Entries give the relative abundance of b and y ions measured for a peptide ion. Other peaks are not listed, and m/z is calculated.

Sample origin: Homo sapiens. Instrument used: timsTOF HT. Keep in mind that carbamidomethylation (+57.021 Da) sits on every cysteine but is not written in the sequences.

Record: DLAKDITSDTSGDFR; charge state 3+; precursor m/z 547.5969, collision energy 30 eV
mass=300.155;height=49 [b3]
mass=322.187;height=57 [y2]
mass=428.250;height=30 [b4]
mass=437.214;height=59 [y3]
mass=494.236;height=95 [y4]
mass=543.277;height=41 [b5]
mass=581.268;height=84 [y5]
mass=656.361;height=94 [b6]
mass=660.302;height=49 [b13^2]
mass=682.315;height=91 [y6]
mass=706.836;height=100 [y13^2]
mass=757.409;height=35 [b7]
mass=797.342;height=25 [y7]
mass=844.441;height=49 [b8]
mass=884.374;height=37 [y8]
mass=959.468;height=31 [b9]
mass=985.422;height=49 [y9]

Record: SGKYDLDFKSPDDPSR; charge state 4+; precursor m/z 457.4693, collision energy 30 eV
mass=262.151;height=12 [y2]
mass=273.156;height=9 [b3]
mass=332.669;height=22 [b6^2]
mass=343.659;height=25 [y6^2]
mass=359.204;height=100 [y3]
mass=436.219;height=22 [b4]
mass=451.222;height=28 [y8^2]
mass=474.231;height=38 [y4]
mass=551.246;height=39 [b5]
mass=571.280;height=18 [b10^2]
mass=582.270;height=5 [y10^2]
mass=589.258;height=29 [y5]
mass=664.330;height=31 [b6]
mass=677.320;height=6 [b12^2]
mass=686.310;height=26 [y6]
mass=734.833;height=8 [b13^2]
mass=773.342;height=53 [y7]
mass=779.357;height=9 [b7]
mass=870.415;height=13 [y15^2]
mass=901.437;height=15 [y8]
mass=926.425;height=5 [b8]
mass=1054.520;height=20 [b9]
mass=1163.533;height=6 [y10]

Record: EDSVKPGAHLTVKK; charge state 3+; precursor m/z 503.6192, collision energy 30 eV
mass=245.077;height=25 [b2]
mass=275.208;height=64 [y2]
mass=332.109;height=70 [b3]
mass=374.276;height=26 [y3]
mass=427.266;height=53 [y8^2]
mass=461.225;height=27 [b9^2]
mass=475.324;height=50 [y4]
mass=475.793;height=100 [y9^2]
mass=539.840;height=56 [y10^2]
mass=559.272;height=99 [b5]
mass=568.291;height=48 [b11^2]
mass=588.408;height=32 [y5]
mass=632.890;height=52 [y12^2]
mass=681.872;height=37 [b13^2]
mass=690.404;height=44 [y13^2]
mass=725.467;height=53 [y6]
mass=784.384;height=79 [b8]
mass=853.525;height=25 [y8]
mass=921.442;height=38 [b9]
mass=950.578;height=56 [y9]
mass=1034.526;height=37 [b10]
mass=1135.574;height=12 [b11]

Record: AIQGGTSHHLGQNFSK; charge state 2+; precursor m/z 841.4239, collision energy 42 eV
mass=370.208;height=71 [b4]
mass=495.256;height=100 [y4]
mass=889.427;height=88 [b9]
mass=930.479;height=78 [y8]
mass=1301.635;height=72 [b13]

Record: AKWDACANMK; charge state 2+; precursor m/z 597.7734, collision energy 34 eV
mass=278.153;height=100 [y2]
mass=386.219;height=86 [b3]
mass=623.264;height=38 [y5]
mass=694.301;height=94 [y6]
mass=732.313;height=86 [b6]
mass=809.328;height=85 [y7]
mass=917.393;height=60 [b8]
mass=995.407;height=23 [y8]

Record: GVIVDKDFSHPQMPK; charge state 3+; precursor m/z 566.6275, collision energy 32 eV
mass=244.166;height=83 [y2]
mass=270.181;height=80 [b3]
mass=543.755;height=55 [y9^2]
mass=600.317;height=44 [y5]
mass=607.803;height=19 [y10^2]
mass=662.338;height=52 [b12^2]
mass=665.316;height=64 [y11^2]
mass=714.851;height=100 [y12^2]
mass=737.376;height=35 [y6]
mass=771.393;height=49 [y13^2]
mass=874.467;height=40 [b8]
mass=1086.504;height=22 [y9]

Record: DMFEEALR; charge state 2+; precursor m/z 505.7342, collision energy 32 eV
mass=247.075;height=17 [b2]
mass=359.240;height=25 [y3]
mass=394.143;height=39 [b3]
mass=488.283;height=27 [y4]
mass=617.325;height=100 [y5]
mass=764.394;height=40 [y6]
mass=895.434;height=22 [y7]

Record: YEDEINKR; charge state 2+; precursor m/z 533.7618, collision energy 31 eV
mass=293.113;height=100 [b2]
mass=408.140;height=87 [b3]
mass=417.257;height=99 [y3]
mass=530.341;height=61 [y4]
mass=659.383;height=56 [y5]
mass=774.410;height=53 [y6]
mass=903.453;height=65 [y7]

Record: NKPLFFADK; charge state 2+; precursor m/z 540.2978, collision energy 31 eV
mass=333.177;height=73 [y3]
mass=480.245;height=43 [y4]
mass=627.314;height=54 [y5]
mass=740.398;height=44 [y6]
mass=837.451;height=100 [y7]
mass=965.545;height=22 [y8]

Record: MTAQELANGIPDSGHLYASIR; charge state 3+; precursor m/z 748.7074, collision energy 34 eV
mass=233.095;height=36 [b2]
mass=430.243;height=51 [y7^2]
mass=432.191;height=54 [b4]
mass=559.783;height=56 [y10^2]
mass=561.234;height=65 [b5]
mass=608.309;height=42 [y11^2]
mass=609.336;height=28 [y5]
mass=664.852;height=72 [y12^2]
mass=674.318;height=36 [b6]
mass=693.362;height=39 [y13^2]
mass=722.420;height=31 [y6]
mass=745.355;height=72 [b7]
mass=750.384;height=61 [y14^2]
mass=785.902;height=100 [y15^2]
mass=842.444;height=79 [y16^2]
mass=899.925;height=89 [b17^2]
mass=906.966;height=49 [y17^2]
mass=916.500;height=35 [y8]
mass=1003.532;height=44 [y9]
mass=1006.513;height=48 [y19^2]
mass=1029.503;height=34 [b10]
mass=1215.612;height=35 [y11]
mass=1385.717;height=31 [y13]

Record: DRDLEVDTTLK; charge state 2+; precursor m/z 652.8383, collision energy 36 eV
mass=260.197;height=88 [y2]
mass=462.292;height=100 [y4]
mass=500.246;height=54 [b4]
mass=676.388;height=39 [y6]
mass=728.357;height=41 [b6]
mass=805.430;height=94 [y7]
mass=843.384;height=52 [b7]
mass=918.514;height=39 [y8]
mass=944.432;height=65 [b8]
mass=1045.480;height=80 [b9]
mass=1158.564;height=46 [b10]

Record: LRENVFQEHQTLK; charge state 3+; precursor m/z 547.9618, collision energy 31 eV
mass=270.192;height=21 [b2]
mass=313.685;height=49 [y5^2]
mass=361.245;height=39 [y3]
mass=489.303;height=68 [y4]
mass=513.278;height=28 [b4]
mass=577.291;height=50 [b9^2]
mass=612.346;height=35 [b5]
mass=626.362;height=30 [y5]
mass=641.320;height=100 [b10^2]
mass=691.844;height=65 [b11^2]
mass=755.405;height=29 [y6]
mass=759.415;height=23 [b6]
mass=883.463;height=34 [y7]
mass=887.473;height=30 [b7]
mass=1016.516;height=15 [b8]
mass=1030.532;height=26 [y8]

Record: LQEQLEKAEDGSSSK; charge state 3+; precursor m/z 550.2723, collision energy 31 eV
mass=408.209;height=54 [y4]
mass=465.230;height=67 [y5]
mass=499.251;height=62 [b4]
mass=575.783;height=100 [y11^2]
mass=580.257;height=81 [y6]
mass=639.812;height=43 [y12^2]
mass=704.334;height=62 [y13^2]
mass=709.300;height=27 [y7]
mass=768.363;height=55 [y14^2]
mass=780.337;height=92 [y8]
mass=1037.475;height=65 [y10]
mass=1150.559;height=25 [y11]